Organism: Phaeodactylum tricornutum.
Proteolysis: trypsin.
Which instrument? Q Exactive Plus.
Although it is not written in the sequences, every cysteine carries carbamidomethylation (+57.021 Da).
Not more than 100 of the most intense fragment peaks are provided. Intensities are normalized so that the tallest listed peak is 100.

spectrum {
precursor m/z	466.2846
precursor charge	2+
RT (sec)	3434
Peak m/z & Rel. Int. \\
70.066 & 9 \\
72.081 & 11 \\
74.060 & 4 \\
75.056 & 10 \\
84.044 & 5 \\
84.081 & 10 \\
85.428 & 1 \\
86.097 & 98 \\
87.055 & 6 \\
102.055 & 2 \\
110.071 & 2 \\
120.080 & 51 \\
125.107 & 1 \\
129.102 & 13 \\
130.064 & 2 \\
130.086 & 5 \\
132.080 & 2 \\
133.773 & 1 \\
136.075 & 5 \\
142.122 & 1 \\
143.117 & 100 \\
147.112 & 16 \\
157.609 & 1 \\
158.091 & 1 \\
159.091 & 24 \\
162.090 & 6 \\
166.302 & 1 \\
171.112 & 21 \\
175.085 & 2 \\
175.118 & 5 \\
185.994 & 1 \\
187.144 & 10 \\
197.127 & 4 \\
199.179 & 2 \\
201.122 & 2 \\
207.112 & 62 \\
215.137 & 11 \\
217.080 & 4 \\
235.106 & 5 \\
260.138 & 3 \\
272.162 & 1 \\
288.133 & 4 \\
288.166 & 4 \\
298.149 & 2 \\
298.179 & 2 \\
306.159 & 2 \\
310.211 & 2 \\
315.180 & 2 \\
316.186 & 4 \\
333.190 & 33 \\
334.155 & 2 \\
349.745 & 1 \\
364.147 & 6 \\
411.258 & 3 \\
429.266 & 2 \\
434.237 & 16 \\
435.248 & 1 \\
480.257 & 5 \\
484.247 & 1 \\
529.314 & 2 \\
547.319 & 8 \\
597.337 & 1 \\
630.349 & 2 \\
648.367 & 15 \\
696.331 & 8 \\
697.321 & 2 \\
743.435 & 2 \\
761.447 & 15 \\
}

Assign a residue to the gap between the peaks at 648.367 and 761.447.
Peak-to-peak difference 113.080; matches leucine or isoleucine (L/I), residue mass 113.084.

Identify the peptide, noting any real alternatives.
GILTLTWK (99%)

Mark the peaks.
143.117 = a2 | 86.097 = immonium L/I | 333.190 = y2 | 159.091 = immonium W | 171.112 = b2 | 147.112 = y1 | 434.237 = y3 | 648.367 = y5 | 761.447 = y6 | 129.102 = y1-H2O | 215.137 = int LT | 187.144 = int LT-CO | 84.081 = immonium K-NH3 | 547.319 = y4 | 130.086 = y1-NH3 | 197.127 = int LT-H2O | 316.186 = int TLT | 74.060 = immonium T | 288.133 = int TW | 260.138 = int TW-CO | 429.266 = int LTLT | 315.180 = y2-H2O | 743.435 = y6-H2O | 529.314 = y4-H2O